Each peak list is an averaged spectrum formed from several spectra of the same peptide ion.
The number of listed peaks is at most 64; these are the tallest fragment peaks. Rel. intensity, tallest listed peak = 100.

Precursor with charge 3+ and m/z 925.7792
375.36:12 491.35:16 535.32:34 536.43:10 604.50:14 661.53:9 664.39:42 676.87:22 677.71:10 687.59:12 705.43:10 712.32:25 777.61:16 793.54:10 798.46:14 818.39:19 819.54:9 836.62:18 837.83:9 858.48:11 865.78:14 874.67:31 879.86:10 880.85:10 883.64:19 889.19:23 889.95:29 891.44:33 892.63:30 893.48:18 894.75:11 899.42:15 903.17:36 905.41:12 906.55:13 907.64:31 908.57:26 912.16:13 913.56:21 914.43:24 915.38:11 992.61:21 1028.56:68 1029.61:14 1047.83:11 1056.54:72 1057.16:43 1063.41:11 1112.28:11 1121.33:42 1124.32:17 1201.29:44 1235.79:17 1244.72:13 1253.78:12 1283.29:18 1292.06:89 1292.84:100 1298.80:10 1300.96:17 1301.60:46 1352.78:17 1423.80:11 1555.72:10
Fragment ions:
375.36: y3 +SIR
535.32: y4 +C[+57.0215]
664.39: y5 +E
891.44: y7 +NI
992.61: y8 +T
676.87: y12 2+
874.67: y16 2+
798.46: b5
899.42: b6 +T
1028.56: b7 +E
1253.78: b9 +PQ
1423.80: b11 +VA
1056.54: b18 2+
1121.33: b19 2+ +E
1201.29: b20 2+ +C[+57.0215]
1244.72: b21 2+ +S
1301.60: b22 2+ +I
883.64: b15-H2O 2+
1112.28: b19-H2O 2+
1292.06: b22-H2O 2+
712.32: y13 2+ or b11 2+
1352.78: b10 or y12
536.43: y4 isotope
1029.61: b7 isotope
Assignment: [+304.2054]-SGFAMTEPQVASSDATNIEC[+57.0215]SIR [high, 99%]
Chemical formula: C108[13C]7H187N32[15N]O42S2; Bonds covered: 12 of 22; Protein's organism: Arabidopsis thaliana; Residues whose order the peaks leave open: S1-M5, P8-Q9, V10-A11, S12-A15, N17-I18

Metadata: Organism of origin: Arabidopsis thaliana. Acquired with CID fragmentation. Fragments were measured at unit resolution, so match them within 0.5 m/z.